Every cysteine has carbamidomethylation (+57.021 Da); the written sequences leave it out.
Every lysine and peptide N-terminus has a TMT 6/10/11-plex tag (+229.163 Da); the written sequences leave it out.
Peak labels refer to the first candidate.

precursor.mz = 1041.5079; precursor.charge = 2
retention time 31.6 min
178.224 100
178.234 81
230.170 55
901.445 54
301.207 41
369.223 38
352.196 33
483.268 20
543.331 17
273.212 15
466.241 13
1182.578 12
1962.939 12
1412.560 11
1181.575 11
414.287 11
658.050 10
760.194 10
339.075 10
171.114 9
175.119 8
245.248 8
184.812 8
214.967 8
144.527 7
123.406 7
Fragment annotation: y1 +R at 175.119, y3 +PP at 369.223, y4 +N at 483.268, y10 at 1181.575, b1 +A at 301.207, b2 +L at 414.287, b3 +E at 543.331, b6 +NED at 901.445, y3-17 at 352.196, y4-17 at 466.241, a1 at 273.212, cleaved tag at 230.170, y10 isotope at 1182.578
ID: ALENEDICQAPENPPR 90%
Modifications: only the fixed ones; Chemical formula: C84[13C]4H141N24[15N]O31S; Calculated monoisotopic mass: 2081.0051 Da; Mass error: -1.8 ppm; Intensity explained: 54%; Measured neutral mass: 2081.001 Da; Residues whose order the peaks leave open: N4-D6, I7-E12

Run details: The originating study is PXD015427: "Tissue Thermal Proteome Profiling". The origin of the sample is Rattus norvegicus. Digested with trypsin. The fragmentation method was HCD, and the measurements were made on Q Exactive.